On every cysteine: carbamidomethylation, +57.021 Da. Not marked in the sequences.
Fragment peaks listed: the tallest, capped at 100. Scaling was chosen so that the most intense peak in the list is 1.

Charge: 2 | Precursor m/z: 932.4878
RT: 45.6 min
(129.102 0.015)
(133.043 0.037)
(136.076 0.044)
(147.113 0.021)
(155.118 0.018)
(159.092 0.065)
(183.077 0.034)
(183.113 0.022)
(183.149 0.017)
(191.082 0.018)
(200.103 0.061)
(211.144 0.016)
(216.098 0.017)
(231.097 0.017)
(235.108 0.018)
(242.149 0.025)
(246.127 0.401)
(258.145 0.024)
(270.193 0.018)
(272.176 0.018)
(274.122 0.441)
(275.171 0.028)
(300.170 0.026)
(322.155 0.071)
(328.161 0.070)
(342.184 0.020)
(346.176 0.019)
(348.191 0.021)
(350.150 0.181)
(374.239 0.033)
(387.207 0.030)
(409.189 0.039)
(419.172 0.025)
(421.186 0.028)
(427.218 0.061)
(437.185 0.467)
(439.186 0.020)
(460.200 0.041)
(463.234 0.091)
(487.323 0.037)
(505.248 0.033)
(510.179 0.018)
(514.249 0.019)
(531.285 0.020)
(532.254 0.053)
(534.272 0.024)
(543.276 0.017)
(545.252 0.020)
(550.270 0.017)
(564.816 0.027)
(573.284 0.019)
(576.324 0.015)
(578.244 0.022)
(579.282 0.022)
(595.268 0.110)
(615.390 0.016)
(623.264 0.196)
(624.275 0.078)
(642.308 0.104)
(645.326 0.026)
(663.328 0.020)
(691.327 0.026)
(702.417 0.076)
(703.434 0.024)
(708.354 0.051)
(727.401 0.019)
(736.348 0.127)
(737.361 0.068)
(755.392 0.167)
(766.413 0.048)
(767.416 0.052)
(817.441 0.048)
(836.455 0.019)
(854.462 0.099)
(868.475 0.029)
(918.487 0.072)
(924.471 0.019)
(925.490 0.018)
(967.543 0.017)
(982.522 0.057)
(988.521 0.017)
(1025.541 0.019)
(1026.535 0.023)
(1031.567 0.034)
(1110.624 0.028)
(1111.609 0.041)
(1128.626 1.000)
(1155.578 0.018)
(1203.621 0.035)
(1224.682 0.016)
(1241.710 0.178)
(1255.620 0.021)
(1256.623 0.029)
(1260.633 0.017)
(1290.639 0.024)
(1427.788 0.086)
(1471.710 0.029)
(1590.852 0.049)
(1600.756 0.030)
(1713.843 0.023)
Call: CIYWLPLTDSQIVQK
P(correct): 0.99
Formula: C86H134N20O24S
Matched intensity: 71%
Taxon: Homo sapiens
Order not shown by the fragments: C1-I2, S10-Q11
Peak identities: y1-H2O = 129.102, a1 = 133.043, immonium Y = 136.076, y1 = 147.113, immonium W = 159.092, int(LP-CO) = 183.149, int(LP) = 211.144, int(SQ) = 216.098, int(QI) = 242.149, a2 = 246.127, y2-NH3 = 258.145, int(WL-CO) = 272.176, b2 = 274.122, y2 = 275.171, int(WL) = 300.170, int(YW-CO) = 322.155, int(YW) = 350.150, y3 = 374.239, a3 = 409.189, b3-H2O = 419.172, int(PLTD) = 427.218, b3 = 437.185, int(IYW) = 463.234, y4 = 487.323, int(PLTDS) = 514.249, y10++ = 564.816, a4 = 595.268, b4 = 623.264, int(PLTDSQ) = 642.308, y6 = 702.417, a5 = 708.354, b5 = 736.348, y7 = 817.441, y8 = 918.487, y9 = 1031.567, y10-H2O = 1110.624, y10-NH3 = 1111.609, y10 = 1128.626, y11-NH3 = 1224.682, y11 = 1241.710, y12 = 1427.788, y13 = 1590.852

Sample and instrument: In terms of species, the sample is from Homo sapiens. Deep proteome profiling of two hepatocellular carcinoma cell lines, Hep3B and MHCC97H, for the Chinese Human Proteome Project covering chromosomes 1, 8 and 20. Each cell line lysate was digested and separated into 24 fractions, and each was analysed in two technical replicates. The sample: run type: fraction series; strain: Hep3B; material: cells; health: hepatocellular carcinoma; method: Q Exactive, data-dependent LC-MS/MS; fraction: fraction 16. Spectra were acquired by HCD fragmentation.